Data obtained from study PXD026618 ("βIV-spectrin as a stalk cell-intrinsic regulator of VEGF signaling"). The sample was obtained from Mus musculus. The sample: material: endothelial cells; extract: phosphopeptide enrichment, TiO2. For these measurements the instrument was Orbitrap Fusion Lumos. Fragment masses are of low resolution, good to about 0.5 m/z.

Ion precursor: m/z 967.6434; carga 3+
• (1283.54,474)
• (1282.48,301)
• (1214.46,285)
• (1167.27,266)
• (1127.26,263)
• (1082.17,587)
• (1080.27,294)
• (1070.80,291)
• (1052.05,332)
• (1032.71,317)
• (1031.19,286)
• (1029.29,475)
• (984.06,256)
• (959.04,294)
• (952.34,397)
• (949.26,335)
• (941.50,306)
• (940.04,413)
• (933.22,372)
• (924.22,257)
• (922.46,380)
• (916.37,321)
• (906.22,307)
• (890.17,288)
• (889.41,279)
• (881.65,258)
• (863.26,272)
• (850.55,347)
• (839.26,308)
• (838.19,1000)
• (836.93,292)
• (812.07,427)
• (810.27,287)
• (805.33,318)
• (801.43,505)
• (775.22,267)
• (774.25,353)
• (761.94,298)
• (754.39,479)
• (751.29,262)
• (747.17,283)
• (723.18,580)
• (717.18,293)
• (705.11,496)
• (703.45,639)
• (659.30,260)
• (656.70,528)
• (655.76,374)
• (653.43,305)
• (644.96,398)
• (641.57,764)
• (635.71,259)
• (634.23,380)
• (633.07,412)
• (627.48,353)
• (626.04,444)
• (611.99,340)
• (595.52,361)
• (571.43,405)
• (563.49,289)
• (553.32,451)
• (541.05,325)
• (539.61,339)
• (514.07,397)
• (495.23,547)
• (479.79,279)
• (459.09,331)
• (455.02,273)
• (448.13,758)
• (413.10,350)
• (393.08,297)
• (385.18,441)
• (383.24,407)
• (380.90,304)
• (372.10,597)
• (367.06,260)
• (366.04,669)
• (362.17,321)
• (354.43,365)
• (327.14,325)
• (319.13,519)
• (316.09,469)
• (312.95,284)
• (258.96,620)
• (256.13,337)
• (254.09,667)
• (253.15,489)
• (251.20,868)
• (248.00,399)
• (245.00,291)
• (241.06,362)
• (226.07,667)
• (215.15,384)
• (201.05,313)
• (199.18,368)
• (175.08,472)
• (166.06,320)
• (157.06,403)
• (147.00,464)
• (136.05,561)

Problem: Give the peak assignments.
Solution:
175.08,y1 +R
319.13,y3 +GS
448.13,y4 +E
801.43,y7 +S[+79.9663]GE
754.39,y13 2+
1032.71,y17 2+
251.20,b2 +IH
366.04,b3 +D
723.18,b6 +LED
362.17,b6 2+
1080.27,b9 +DLE
157.06,y1-H2O
245.00,y2-NH3
774.25,y8-H3PO4
889.41,y9-H3PO4
1127.26,y11-H3PO4
810.27,a7
838.19,b7 or y14 2+

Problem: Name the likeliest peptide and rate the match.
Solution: IHDLEDDLEM[+15.9949]S[+79.9663]S[+79.9663]DAS[+79.9663]DAS[+79.9663]GEEGSR
Confidence: confident, 99%
Also possible: none close

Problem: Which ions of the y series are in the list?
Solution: y1, y3, y4, y7, y13 and y17.

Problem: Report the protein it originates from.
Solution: General transcription factor IIF subunit 1 (Gtf2f1, Q3THK3), residues 207 to 230.

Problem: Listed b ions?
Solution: b2, b3, b6 and b9.

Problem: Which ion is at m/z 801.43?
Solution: That peak, m/z 801.43, is y7: the last 7 residues (SGEEGSR), charge 1+.